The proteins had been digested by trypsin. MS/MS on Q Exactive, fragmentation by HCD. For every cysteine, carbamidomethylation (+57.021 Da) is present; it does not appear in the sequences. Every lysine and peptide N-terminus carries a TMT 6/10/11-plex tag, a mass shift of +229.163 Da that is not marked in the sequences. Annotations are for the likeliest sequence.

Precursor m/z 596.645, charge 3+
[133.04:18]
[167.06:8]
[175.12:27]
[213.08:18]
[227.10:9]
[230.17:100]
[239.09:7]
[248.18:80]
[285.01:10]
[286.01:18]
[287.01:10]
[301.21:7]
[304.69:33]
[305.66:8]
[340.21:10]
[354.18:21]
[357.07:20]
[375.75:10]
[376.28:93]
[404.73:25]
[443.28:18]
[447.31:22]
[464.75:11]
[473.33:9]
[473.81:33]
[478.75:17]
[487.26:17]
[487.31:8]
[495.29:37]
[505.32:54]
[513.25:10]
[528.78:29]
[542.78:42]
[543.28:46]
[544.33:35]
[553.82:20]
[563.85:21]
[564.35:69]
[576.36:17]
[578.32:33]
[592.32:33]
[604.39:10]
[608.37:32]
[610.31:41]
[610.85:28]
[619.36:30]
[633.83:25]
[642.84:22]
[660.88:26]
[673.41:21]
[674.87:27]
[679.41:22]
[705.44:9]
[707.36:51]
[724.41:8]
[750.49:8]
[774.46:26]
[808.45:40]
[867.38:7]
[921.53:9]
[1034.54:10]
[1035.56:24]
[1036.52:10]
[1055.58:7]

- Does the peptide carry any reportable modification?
  None.

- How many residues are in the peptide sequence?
  The peptide is 15 residues long.

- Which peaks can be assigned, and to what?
  175.12 -> y1; 513.25 -> y5; 610.31 -> y6; 305.66 -> y6 2+; 707.36 -> y7; 354.18 -> y7 2+; 867.38 -> y8; 495.29 -> b3; 608.37 -> b4; 304.69 -> b4 2+; 679.41 -> b5; 340.21 -> b5 2+; 808.45 -> b6; 404.73 -> b6 2+; 921.53 -> b7; 133.04 -> immonium C(cam); 230.17 -> whole tag

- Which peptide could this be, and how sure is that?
  1. HGALAELCPPGGSHR (very high, 99%)

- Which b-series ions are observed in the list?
  b3, b4, b5, b6 and b7.

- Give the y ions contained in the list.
  y1, y5, y6, y7 and y8.

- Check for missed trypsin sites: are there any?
  None present.